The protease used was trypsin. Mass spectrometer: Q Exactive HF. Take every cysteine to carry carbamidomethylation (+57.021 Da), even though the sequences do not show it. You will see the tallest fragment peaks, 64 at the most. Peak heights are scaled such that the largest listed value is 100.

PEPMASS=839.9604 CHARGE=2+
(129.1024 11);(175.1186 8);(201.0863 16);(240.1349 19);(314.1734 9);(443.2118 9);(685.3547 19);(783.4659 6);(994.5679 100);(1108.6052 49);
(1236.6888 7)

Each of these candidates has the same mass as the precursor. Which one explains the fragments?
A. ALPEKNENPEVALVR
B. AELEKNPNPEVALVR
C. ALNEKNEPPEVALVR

Answer: B (AELEKNPNPEVALVR). Matched b and y ions: 2 for A, 9 for B and 2 for C.

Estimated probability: 99%
Identified fragments: y1+ +R (175.1186), y7+ (783.4659), y9+ +PN (994.5679), y10+ +N (1108.6052), y11+ +K (1236.6888), b2+ +AE (201.0863), b3+ +L (314.1734), b4+ +E (443.2118), b6+ +KN (685.3547)